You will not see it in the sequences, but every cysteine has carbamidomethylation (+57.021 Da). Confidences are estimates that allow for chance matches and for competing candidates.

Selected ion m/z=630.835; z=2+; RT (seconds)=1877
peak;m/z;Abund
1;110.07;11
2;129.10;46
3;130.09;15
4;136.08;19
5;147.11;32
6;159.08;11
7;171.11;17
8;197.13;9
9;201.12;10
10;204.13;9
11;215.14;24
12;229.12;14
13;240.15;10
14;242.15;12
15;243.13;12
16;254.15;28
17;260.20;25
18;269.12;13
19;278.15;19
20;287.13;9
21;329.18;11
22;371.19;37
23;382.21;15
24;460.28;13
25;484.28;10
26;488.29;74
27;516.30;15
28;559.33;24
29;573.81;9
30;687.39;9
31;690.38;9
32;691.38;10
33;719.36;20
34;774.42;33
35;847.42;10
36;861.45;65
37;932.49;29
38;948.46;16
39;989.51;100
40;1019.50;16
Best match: GTIGASSQAPIMK (0.99)
Monoisotopic mass: 1259.6544 Da
Matched intensity: 68%
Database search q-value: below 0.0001
Measured neutral mass: 1259.655 Da
Order not shown by the fragments: G1-T2, P10-I11
Interpreted peaks: 147.11 y1, 278.15 y2, 488.29 y4, 559.33 y5, 687.39 y6, 774.42 y7, 861.45 y8, 932.49 y9, 989.51 y10, 159.08 b2, 329.18 b4, 129.10 y1-H2O, 130.09 y1-NH3, 254.15 b3-H2O, 382.21 b5-H2O, 171.11 IG internal, 197.13 TI-H2O internal, 215.14 TI internal, 242.15 IGA internal, 269.12 SQA-H2O internal, 287.13 SQA internal

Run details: Organisms in this study: Sulfurospirillum multivorans and Sulfurospirillum cavolei NBRC 109482. Sample conditions: material: cells; extract: crude extract, short SDS gel cleanup. Protease: trypsin. Fragmentation: HCD; instrument: Orbitrap Fusion.